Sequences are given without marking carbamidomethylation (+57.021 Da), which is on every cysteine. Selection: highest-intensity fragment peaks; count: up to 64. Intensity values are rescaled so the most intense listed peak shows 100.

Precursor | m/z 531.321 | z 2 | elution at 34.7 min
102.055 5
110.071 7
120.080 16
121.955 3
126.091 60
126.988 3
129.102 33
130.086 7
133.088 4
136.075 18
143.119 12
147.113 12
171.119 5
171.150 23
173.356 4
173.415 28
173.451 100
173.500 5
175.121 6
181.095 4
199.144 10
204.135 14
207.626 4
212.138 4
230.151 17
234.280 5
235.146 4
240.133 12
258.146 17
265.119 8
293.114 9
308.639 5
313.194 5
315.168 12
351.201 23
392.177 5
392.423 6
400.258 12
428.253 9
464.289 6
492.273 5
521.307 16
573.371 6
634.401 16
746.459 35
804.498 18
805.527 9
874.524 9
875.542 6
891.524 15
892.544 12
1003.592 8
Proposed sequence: (ac)-KSGILGLFGK (uncertain); alternatively K(ac)SGILGLFGK (outside chance)
Same sequence; the site is what is uncertain.
Protein's organism: Fusobacterium nucleatum | Measured neutral mass: 1060.627 Da
Explained peaks for the first candidate: y1-H2O (129.102), y3 (351.201), y8 (804.498), b2 (258.146), a2 (230.151), imm. F (120.080), y6 (634.401), y5 (521.307), y9 (891.524), y2 (204.135), a1 (143.119), b2-H2O (240.133), b3 (315.168), a4 (400.258), y1 (147.113), b4 (428.253), y1-NH3 (130.086), y4 (464.289)

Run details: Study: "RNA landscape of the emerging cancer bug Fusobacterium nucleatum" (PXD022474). Sample origin: Fusobacterium nucleatum subsp. nucleatum ATCC 23726. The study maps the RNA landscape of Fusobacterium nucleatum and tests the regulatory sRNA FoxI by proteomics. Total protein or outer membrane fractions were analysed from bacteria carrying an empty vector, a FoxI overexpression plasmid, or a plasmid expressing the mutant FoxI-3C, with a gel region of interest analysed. Conditions of this sample: strain: ATCC 23726. The protein sample was treated with trypsin for digestion. The spectra come from Orbitrap Fusion, and fragmentation was by HCD.